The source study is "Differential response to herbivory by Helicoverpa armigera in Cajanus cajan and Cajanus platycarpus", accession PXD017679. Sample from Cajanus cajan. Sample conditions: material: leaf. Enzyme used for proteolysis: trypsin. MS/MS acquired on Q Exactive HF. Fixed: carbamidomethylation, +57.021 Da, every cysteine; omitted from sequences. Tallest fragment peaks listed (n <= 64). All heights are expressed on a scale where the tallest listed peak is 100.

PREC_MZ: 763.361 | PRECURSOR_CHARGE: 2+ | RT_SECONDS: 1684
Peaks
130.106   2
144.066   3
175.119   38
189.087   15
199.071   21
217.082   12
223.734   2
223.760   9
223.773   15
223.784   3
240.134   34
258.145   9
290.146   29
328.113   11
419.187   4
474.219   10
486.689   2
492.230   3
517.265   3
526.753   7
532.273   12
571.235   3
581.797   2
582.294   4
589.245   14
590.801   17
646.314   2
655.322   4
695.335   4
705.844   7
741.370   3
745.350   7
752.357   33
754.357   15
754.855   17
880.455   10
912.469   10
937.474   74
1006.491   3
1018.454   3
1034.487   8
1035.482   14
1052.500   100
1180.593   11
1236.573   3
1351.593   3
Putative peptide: DTEKN(deam)GKGYLEDR (high, 99%)
Mods: deamidation on N5; Calculated mass: 1524.7056 Da; Explained intensity: 88%; Cleavages seen: 12 of 12; Source protein: Glutamine synthetase (KK1_005408, A0A151U0G8); Residues: 380-392; Species: Cajanus cajan; Order not fixed by the main ion series: none
Peak annotations: y1 at 175.119, a2 at 189.087, b2-H2O at 199.071, b2 at 217.082, int EK-H2O at 240.134, int EK at 258.145, y2 at 290.146, b3-H2O at 328.113, y3 at 419.187, b4 at 474.219, y9++ at 526.753, y4 at 532.273, b5-H2O at 571.235, y10-H2O++ at 581.797, b5 at 589.245, y10++ at 590.801, y11-H2O++ at 646.314, y11++ at 655.322, y5 at 695.335, y12++ at 705.844, y6 at 752.357, precursor-H2O++ at 754.357, precursor-H2O++ 13C at 754.855, y7 at 880.455, y8 at 937.474, y9-H2O at 1034.487, y9-NH3 at 1035.482, y9 at 1052.500, y10 at 1180.593, b11 at 1236.573, b12 at 1351.593